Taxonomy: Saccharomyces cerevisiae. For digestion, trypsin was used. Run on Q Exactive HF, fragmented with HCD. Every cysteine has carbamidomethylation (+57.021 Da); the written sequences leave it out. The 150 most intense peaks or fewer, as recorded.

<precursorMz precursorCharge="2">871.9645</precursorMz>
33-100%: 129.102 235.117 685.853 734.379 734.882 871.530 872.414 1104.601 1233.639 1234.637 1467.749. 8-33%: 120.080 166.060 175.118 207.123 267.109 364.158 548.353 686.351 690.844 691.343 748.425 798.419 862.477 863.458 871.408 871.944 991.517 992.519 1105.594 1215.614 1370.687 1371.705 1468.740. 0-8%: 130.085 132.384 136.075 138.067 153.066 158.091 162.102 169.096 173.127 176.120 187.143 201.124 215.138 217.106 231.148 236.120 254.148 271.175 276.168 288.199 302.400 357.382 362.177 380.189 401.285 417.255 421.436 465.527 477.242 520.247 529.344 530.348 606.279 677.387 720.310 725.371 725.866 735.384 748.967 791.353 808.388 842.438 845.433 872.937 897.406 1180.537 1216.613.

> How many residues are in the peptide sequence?
14 residues long.

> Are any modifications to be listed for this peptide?
No, none.

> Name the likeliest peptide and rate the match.
FKPHELENAEFLLR, probability 99%

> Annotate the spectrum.
120.08: immonium F, 158.09: y1-NH3+, 175.12: y1+, 176.12: y1+ 13C, 207.12: internal PH-CO, 235.12: internal PH, 236.12: internal PH 13C, 267.11: internal HE, 271.18: y2-NH3+, 276.17: b2+, 288.20: y2+, 362.18: internal HEL-H2O, 364.16: internal PHE, 380.19: internal HEL, 401.29: y3+, 477.24: internal PHEL, 548.35: y4+, 677.39: y5+, 685.85: y11++, 686.35: y11++ 13C, 725.37: y12-H2O++, 734.38: y12++, 734.88: y12++ 13C, 735.38: y12++ 13C2, 748.43: y6+, 798.42: y13++, 845.43: y7-NH3+, 862.48: y7+, 863.46: precursor-NH3++, 991.52: y8+, 992.52: y8+ 13C, 1104.60: y9+, 1215.61: y10-H2O+, 1216.61: y10-H2O+ 13C, 1233.64: y10+, 1234.64: y10+ 13C, 1370.69: y11+, 1467.75: y12+, 1468.74: y12+ 13C

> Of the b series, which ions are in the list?
b2.